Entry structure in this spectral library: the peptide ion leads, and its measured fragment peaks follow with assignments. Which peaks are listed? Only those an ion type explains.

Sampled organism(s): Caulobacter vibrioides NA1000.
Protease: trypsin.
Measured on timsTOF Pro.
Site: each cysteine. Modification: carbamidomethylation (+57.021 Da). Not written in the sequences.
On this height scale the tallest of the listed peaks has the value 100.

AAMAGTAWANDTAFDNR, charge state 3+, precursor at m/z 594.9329
274.119|12[b3] 361.155|8[internal MAGT] 402.179|5[b5] 551.255|40[y4] 574.267|9[b7]
605.267|7[y10++] 622.292|100[y5] 706.309|8[y6-NH3] 723.337|22[y6] 742.347|10[b8-H2O]
760.344|11[b8] 812.354|5[y15-NH3++] 813.366|6[b9-H2O] 831.366|10[b9] 838.372|8[y7]
935.374|10[y8-NH3] 952.400|44[y8] 1005.428|6[y9-H2O] 1023.447|15[y9]
Est. probability: 99%

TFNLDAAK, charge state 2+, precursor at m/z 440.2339
218.152|2[y2] 221.128|9[a2] 229.120|2[internal LD] 249.123|4[b2] 289.185|17[y3]
300.155|3[internal LDA] 343.159|10[internal NLD] 345.158|3[b3-H2O] 363.165|4[b3] 381.193|2[y7-NH3++]
386.203|6[y4-H2O] 404.213|17[y4] 431.227|2[parent-H2O++] 517.295|30[y5] 614.317|14[y6-NH3]
631.340|100[y6] 761.391|6[y7-NH3] 778.410|12[y7]
Est. probability: 99%